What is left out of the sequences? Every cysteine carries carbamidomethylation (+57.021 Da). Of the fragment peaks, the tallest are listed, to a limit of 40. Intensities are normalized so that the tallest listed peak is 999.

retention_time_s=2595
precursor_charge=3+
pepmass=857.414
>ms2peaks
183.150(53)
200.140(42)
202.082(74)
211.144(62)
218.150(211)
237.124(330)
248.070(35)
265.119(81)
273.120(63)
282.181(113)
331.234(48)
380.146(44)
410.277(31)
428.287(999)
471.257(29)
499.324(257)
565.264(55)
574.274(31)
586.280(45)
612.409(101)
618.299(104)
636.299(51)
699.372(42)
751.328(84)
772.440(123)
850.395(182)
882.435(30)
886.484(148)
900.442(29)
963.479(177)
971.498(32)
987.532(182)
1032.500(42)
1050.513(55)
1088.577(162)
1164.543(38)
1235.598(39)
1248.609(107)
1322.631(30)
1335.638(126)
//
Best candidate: TYDGKADVISNASCTTNCLAPLAK
Match probability: 99%
Other contenders: -
PTMs: only the fixed ones
Calculated mass: 2569.2152 Da
Matched intensity: 94%
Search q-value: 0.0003
Assignments:
| m/z | ion |
|---|---|
| 183.150 | PL-CO internal |
| 200.140 | y2-H2O |
| 202.082 | SN internal |
| 211.144 | PL internal |
| 218.150 | y2 |
| 237.124 | a2 |
| 248.070 | SC internal |
| 265.119 | b2 |
| 273.120 | SNA internal |
| 282.181 | LAP internal |
| 331.234 | y3 |
| 380.146 | b3 |
| 410.277 | y4-H2O |
| 428.287 | y4 |
| 499.324 | y5 |
| 565.264 | b5 |
| 612.409 | y6 |
| 618.299 | b12++ |
| 636.299 | b6 |
| 751.328 | b7 |
| 772.440 | y7 |
| 850.395 | b8 |
| 886.484 | y8 |
| 963.479 | b9 |
| 987.532 | y9 |
| 1032.500 | b10-H2O |
| 1050.513 | b10 |
| 1088.577 | y10 |
| 1235.598 | b12 |
| 1248.609 | y11 |
| 1322.631 | b13 |
| 1335.638 | y12 |

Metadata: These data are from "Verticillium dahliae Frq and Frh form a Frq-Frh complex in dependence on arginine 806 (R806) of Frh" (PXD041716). Sample: Verticillium dahliae JR2. The sample: strain: JR2; material: mycelium; medium: simulated xylem medium (liquid); time: 2 days. Digest: trypsin. Fragmentation: HCD; instrument: Q Exactive HF.